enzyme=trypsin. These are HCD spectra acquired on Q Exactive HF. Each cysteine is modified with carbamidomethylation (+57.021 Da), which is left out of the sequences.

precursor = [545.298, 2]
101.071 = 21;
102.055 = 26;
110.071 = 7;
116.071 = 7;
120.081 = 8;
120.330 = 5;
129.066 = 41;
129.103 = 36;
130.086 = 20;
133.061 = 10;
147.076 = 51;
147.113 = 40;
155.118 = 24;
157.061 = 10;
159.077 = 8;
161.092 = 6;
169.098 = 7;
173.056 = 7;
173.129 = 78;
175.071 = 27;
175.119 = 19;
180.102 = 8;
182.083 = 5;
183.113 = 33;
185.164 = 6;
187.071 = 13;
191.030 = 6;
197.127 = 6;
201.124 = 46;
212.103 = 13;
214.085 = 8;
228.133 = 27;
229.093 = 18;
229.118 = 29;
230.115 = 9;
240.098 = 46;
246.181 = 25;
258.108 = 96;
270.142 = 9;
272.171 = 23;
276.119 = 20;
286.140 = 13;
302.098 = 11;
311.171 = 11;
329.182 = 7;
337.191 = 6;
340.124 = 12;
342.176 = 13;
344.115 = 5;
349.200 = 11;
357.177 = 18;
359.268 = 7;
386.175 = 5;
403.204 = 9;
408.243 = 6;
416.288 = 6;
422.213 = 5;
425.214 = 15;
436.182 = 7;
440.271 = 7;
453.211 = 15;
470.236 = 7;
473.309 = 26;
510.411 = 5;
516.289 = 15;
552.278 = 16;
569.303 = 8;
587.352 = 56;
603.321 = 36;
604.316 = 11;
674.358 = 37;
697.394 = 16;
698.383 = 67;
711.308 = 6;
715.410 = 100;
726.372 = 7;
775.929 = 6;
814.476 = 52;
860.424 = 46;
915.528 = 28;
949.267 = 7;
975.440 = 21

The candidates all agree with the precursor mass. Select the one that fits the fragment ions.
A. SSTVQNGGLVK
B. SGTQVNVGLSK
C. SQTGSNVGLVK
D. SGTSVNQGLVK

(A)

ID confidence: 0.99
Fragment ions: 715.410 (y7) | 258.108 (b3-H2O) | 698.383 (y7-NH3) | 587.352 (y6) | 814.476 (y8) | 147.076 (a2) | 147.113 (y1) | 129.103 (y1-H2O) | 915.528 (y9) | 228.133 (int GGL) | 175.071 (b2) | 473.309 (y5) | 246.181 (y2) | 101.071 (imm(Q)) | 130.086 (y1-NH3) | 276.119 (b3) | 229.093 (int NGG) | 357.177 (b4-H2O) | 342.176 (int VQN) | 311.171 (int TVQ-H2O) | 157.061 (b2-H2O) | 359.268 (y3) | 329.182 (int TVQ) | 416.288 (y4)